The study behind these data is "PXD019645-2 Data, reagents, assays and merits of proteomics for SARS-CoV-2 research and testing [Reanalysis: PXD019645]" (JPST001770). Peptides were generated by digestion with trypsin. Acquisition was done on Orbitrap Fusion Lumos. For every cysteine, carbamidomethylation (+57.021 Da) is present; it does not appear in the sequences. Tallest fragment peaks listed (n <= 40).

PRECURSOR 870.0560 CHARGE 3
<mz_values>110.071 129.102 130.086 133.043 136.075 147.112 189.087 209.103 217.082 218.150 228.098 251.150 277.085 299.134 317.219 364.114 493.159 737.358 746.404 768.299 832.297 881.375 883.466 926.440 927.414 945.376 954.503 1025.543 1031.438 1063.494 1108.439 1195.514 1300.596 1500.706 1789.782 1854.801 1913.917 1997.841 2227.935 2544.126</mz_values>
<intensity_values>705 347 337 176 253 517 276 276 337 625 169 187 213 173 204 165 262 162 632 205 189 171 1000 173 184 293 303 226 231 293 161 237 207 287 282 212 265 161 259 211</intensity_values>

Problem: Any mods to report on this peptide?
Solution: Yes, it is modified: oxidation on M3.

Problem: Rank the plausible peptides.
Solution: SEM[+15.9949]EMAHLYSLCDAAHAQTEVAK
Posterior probability: 0.98
Other contenders: none

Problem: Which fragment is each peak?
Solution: y1 = 147.112, y2 = 218.150, y3 = 317.219, y7 = 746.404, y8 = 883.466, y9 = 954.503, y10 = 1025.543, y12 = 1300.596, y14 = 1500.706, y17 = 1913.917, b2 = 217.082, b3 = 364.114, b4 = 493.159, b7 = 832.297, b8 = 945.376, b9 = 1108.439, b18^2 = 1031.438, y1-H2O = 129.102, y1-NH3 = 130.086, b7-CH4SO = 768.299, b18-CH4SO = 1997.841, b20-CH4SO = 2227.935, a2 = 189.087, int(AH) = 209.103, int(HL) = 251.150, int(EM[+15.9949]) = 277.085, immonium H = 110.071, immonium C(cam) = 133.043, immonium Y = 136.075

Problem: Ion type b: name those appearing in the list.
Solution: b2, b3, b4, b7, b8, b9 and b18.